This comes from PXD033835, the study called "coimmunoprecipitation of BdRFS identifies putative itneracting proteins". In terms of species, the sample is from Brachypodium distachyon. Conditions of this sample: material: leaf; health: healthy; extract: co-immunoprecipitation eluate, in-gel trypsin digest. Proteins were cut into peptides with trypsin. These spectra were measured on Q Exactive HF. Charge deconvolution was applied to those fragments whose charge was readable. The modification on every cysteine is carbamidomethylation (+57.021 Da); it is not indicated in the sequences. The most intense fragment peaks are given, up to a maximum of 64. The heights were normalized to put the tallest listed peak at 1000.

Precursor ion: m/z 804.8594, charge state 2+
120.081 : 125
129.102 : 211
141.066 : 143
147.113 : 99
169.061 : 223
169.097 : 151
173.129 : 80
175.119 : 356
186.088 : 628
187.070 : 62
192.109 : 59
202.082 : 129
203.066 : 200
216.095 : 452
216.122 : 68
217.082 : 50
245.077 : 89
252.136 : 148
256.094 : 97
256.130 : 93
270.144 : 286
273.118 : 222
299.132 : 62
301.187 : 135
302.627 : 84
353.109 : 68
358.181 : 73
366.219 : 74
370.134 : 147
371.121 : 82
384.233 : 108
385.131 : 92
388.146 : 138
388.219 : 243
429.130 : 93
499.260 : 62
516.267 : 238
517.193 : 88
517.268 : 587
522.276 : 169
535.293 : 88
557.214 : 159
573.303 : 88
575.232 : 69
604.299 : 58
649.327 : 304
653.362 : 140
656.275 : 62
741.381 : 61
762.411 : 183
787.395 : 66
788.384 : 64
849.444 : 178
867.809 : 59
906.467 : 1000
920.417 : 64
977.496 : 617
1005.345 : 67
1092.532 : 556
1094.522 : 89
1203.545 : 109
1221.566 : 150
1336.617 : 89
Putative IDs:
  ANSDEDAGSLNFSGPK (confidence 0.99)
Mods: none
Calculated monoisotopic mass: 1607.7063 Da
Error: -1.3 ppm
Explained intensity: 63%
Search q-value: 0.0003
Species: Brachypodium distachyon
Order not fixed by the main ion series: A1-N2, G14-P15
Fragment ions:
120.08: Imm-F
129.10: y1-18
147.11: y1
169.06: b2-17
186.09: b2
187.07: int DA
202.08: int NS
203.07: int SD
217.08: int DE-28
245.08: int DE
256.09: b3-17
273.12: b3
301.19: y3
370.13: b4-18
371.12: b4-17
388.15: b4
388.22: y4
517.19: b5
517.27: y5-18
535.29: y5
649.33: y6
762.41: y7
849.44: y8
906.47: y9
977.50: y10
1092.53: y11
1203.55: y12-18
1221.57: y12
1336.62: y13